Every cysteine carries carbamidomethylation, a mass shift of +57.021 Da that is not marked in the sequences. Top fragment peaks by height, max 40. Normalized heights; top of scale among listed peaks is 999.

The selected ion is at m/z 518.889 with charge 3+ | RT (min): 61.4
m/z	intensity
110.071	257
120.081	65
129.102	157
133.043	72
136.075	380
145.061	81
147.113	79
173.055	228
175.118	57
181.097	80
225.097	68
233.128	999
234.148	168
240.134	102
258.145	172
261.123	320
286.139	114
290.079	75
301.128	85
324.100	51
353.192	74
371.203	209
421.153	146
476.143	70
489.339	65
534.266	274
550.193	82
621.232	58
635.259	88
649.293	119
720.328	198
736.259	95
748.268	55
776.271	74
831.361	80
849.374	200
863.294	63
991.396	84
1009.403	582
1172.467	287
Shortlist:
1. DGLPYCEADYHSK: 99%
Mods: only the fixed ones
Formula: C67H95N17O24S
Theoretical neutral mass: 1553.6457 Da
Intensity explained: 91%
From protein: Actin-binding LIM protein 2 (Ablim2, Q8BL65)
Residues: 195-207
Peaks accounted for: 110.071 imm. H, 129.102 y1-H2O+, 133.043 imm. C(cam), 136.075 imm. Y, 145.061 a2+, 147.113 y1+, 173.055 b2+, 225.097 internal HS, 233.128 internal PY-CO, 234.148 y2+, 258.145 a3+, 261.123 internal PY, 286.139 b3+, 290.079 internal CE, 301.128 internal YH, 324.100 internal YC, 353.192 y3-H2O+, 371.203 y3+, 421.153 internal PYC, 476.143 internal CEAD, 534.266 y4+, 550.193 internal PYCE, 621.232 internal PYCEA, 635.259 y10++, 649.293 y5+, 720.328 y6+, 736.259 internal PYCEAD, 831.361 y7-H2O+, 849.374 y7+, 991.396 y8-H2O+, 1009.403 y8+, 1172.467 y9+

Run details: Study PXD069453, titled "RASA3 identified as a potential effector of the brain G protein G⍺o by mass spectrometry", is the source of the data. Species sampled: Mus musculus. Whole brain lysate pretreated with GDP or GTPγS; anti-Gαo or control IgG crosslinked-bead IP; short SDS-PAGE gel plug, in-gel trypsin digestion; nanoACQUITY UPLC C18, Q Exactive Plus DDA HCD. Sample conditions: material: whole brain lysate immunoprecipitate; treatment: control IgG IP; extract: gel plug in-gel tryptic digest. enzyme=trypsin. The instrument was Q Exactive Plus.